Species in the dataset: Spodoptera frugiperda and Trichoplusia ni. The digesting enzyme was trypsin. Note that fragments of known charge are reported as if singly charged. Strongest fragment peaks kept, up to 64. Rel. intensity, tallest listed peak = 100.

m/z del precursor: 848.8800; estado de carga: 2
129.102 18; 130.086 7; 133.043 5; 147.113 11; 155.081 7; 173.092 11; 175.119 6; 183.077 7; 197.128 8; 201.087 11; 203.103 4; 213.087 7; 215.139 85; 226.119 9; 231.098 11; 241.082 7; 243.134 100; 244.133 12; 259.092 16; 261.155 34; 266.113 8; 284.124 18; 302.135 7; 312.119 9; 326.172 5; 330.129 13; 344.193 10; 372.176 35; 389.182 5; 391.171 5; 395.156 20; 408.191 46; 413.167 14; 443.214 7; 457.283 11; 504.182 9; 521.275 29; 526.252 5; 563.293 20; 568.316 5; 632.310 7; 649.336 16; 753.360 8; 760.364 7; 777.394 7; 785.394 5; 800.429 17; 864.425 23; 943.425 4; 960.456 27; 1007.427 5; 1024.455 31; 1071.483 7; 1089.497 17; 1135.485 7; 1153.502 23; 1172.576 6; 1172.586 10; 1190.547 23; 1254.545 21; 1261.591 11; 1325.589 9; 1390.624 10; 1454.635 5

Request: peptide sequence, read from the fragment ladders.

The precursor at m/z 848.8800 with charge 2+ has a neutral mass of 1695.745 Da.

y ladder from the C-terminus, baseline water + proton = 19.018:
y1 147.113: +128.095 = K
y2 261.155: +114.042 = N
y3 408.191: +147.036 = M(+15.99)
y4 521.275: +113.084 = L/I
y5 649.336: +128.061 = Q
y6 777.394: +128.058 = Q
y7 864.425: +87.031 = S
y8 1024.455: +160.030 = C(+57.02)
y9 1153.502: +129.047 = E
y10 1254.545: +101.043 = T
y11 1325.589: +71.044 = A
y12 1454.635: +129.046 = E
Final y -> MH+: 242.12 = a gap that fits E + L/I, or N + Q (order open)

b-ion series, N-terminus onward, starting at 1.007 (a proton):
b2 243.134: +242.127 = a gap that fits E + L/I, or K + N (order open)
b3 372.176: +129.042 = E
b4 443.214: +71.038 = A

These steps get as far as <242.127>EATEC(+57.02)SQQLM(+15.99)NK, leaving the gaps open. Mass does not tell L from I, so L stands for either.

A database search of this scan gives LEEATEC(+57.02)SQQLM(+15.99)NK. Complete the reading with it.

LE accounts for the 242.127 gap (calc. 242.127).
The whole peptide comes to 1695.744 Da, against 1695.745 measured.

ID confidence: 99%
Annotation:
147.113	y1
261.155	y2
408.191	y3
521.275	y4
649.336	y5
777.394	y6
864.425	y7
1024.455	y8
1153.502	y9
1254.545	y10
1325.589	y11
1454.635	y12
243.134	b2
372.176	b3
443.214	b4
129.102	y1-H2O
130.086	y1-NH3
344.193	y3-CH4SO
632.310	y5-NH3
760.364	y6-NH3
800.429	y7-CH4SO
960.456	y8-CH4SO
1007.427	y8-NH3
1089.497	y9-CH4SO
1135.485	y9-H2O
1190.547	y10-CH4SO
1261.591	y11-CH4SO
1390.624	y12-CH4SO
526.252	b5-H2O
215.139	a2
155.081	internal AT-H2O
173.092	internal AT
183.077	internal EA-H2O
201.087	internal EA
203.103	internal TE-CO
213.087	internal TE-H2O
231.098	internal TE
241.082	internal EE-H2O
259.092	internal EE
284.124	internal EAT-H2O
302.135	internal EAT
312.119	internal EEA-H2O
330.129	internal EEA
133.043	imm(C(cam))